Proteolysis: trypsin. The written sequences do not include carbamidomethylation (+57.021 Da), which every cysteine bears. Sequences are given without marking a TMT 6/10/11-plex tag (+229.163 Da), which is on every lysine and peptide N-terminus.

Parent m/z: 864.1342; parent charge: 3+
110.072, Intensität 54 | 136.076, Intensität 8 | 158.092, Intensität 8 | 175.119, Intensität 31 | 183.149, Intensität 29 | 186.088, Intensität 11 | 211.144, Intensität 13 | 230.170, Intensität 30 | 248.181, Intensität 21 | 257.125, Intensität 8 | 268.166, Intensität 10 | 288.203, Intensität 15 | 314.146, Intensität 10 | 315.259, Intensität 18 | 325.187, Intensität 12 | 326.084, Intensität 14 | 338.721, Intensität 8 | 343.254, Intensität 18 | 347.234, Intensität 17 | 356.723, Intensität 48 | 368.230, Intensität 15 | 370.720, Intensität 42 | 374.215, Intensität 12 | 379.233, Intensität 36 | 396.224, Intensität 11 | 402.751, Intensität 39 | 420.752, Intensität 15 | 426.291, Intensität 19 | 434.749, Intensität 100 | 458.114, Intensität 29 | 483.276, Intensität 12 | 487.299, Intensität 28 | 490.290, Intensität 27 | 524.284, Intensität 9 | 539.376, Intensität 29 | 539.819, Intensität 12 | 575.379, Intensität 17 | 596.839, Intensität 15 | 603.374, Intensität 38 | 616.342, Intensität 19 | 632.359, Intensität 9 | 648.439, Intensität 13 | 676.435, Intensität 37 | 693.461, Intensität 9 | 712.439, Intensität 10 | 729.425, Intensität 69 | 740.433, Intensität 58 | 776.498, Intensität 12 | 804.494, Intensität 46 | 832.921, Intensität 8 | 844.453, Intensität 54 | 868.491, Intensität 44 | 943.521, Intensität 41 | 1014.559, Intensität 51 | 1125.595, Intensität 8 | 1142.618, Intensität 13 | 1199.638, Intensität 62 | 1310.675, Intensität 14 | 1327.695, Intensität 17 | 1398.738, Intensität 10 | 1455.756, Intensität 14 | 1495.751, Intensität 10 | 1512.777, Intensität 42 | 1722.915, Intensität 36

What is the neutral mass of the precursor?
The calculation (m/z − 1.00728) × 3 returns 2589.381 Da.

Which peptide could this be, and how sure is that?
#1 IM(+15.99)IHQPLGGAQGQAVDIEIQAR	0.99

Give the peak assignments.
175.119 = y1 +R, 374.215 = y3 +QA, 487.299 = y4 +I, 616.342 = y5 +E, 729.425 = y6 +I, 844.453 = y7 +D, 943.521 = y8 +V, 1014.559 = y9 +A, 1142.618 = y10 +Q, 1199.638 = y11 +G, 1327.695 = y12 +Q, 1398.738 = y13 +A, 1455.756 = y14 +G, 1512.777 = y15 +G, 1722.915 = y17 +PL, 343.254 = b1 +I, 490.290 = b2 +M(+15.99), 603.374 = b3 +I, 740.433 = b4 +H, 370.720 = b4++, 868.491 = b5 +Q, 434.749 = b5++, 483.276 = b6++ +P, 539.819 = b7++ +L, 596.839 = b9++ +GG, 632.359 = b10++ +A, 158.092 = y1-NH3, 1125.595 = y10-NH3, 1310.675 = y12-NH3, 1495.751 = y15-NH3, 426.291 = b2-CH4SO, 539.376 = b3-CH4SO, 676.435 = b4-CH4SO, 804.494 = b5-CH4SO, 315.259 = a1, 575.379 = a3, 712.439 = a4, 183.149 = PL-CO internal, 186.088 = QG internal, 211.144 = PL internal, 257.125 = GAQ internal, 268.166 = PLG internal, 314.146 = QGQ internal, 325.187 = PLGG internal, 396.224 = QPLG internal, 524.284 = PLGGAQ internal, 110.072 = immonium H, 230.170 = intact tag